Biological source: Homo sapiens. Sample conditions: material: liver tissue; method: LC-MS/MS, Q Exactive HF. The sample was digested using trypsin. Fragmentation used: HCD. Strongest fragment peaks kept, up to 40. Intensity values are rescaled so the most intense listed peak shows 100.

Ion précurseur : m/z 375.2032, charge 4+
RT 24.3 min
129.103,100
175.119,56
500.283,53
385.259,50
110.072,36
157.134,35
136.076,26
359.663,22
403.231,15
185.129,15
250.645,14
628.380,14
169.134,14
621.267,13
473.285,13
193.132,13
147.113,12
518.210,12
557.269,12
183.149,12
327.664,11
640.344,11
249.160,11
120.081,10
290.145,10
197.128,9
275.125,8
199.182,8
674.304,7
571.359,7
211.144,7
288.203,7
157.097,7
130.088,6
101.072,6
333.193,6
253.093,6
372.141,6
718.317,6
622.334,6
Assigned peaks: y1 175.119 | y2 290.145 | y3 403.231 | y4 500.283 | y4(2+) 250.645 | y5 628.380 | b1 157.097 | b5 674.304 | a1 129.103 | internal-PV-CO 169.134 | internal-PL-CO 183.149 | internal-PV 197.128 | internal-PL 211.144 | internal-HD 253.093 | internal-HH 275.125 | internal-HHDQ 518.210 | Q immonium 101.072 | H immonium 110.072
Peptide: [+43.0058]-IHHDQPVKPLDR (secure, 99%)
PTMs: carbamylation on the N-terminus | Elemental formula: C65H104N22O19 | Error: -0.7 ppm | Bonds covered: 7 of 11 | Residues the ladder does not order: H2-Q5, P6-V7